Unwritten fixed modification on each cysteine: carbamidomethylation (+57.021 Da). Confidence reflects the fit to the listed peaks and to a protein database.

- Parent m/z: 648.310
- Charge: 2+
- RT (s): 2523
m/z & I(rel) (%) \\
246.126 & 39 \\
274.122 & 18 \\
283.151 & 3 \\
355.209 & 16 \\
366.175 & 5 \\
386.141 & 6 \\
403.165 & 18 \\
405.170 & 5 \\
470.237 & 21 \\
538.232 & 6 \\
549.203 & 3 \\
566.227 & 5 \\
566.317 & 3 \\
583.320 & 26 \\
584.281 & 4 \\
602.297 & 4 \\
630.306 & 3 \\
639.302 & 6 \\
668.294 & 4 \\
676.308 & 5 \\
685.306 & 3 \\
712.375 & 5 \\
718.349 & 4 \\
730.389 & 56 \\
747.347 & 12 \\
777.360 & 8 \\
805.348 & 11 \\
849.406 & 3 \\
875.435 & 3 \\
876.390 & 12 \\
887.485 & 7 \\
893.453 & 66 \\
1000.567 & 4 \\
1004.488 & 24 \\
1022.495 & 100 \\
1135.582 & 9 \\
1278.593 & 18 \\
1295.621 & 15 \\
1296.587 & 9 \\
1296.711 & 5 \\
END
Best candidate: CIEYFLDHAK
Confidence in the match: 0.70
Not ruled out: CIEYFIDHAK (0.30)
These differ only by I and L, which have the same mass.
Precursor neutral mass: 1294.605 Da
Interpreted peaks (first sequence): 246.126 -> a2, 274.122 -> b2, 355.209 -> y3, 366.175 -> int LDH, 403.165 -> b3, 470.237 -> y4, 538.232 -> a4, 566.227 -> b4, 583.320 -> y5, 639.302 -> p-H2O²⁺, 712.375 -> y6-H2O, 730.389 -> y6, 875.435 -> y7-H2O, 893.453 -> y7, 1004.488 -> y8-H2O, 1022.495 -> y8, 1135.582 -> y9

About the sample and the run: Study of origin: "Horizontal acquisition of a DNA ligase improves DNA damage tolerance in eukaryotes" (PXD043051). Taxonomy: Adineta vaga. Sample details: material: whole animal soluble protein extract. The digest was prepared with trypsin. The experiment used timsTOF Pro as its mass spectrometer.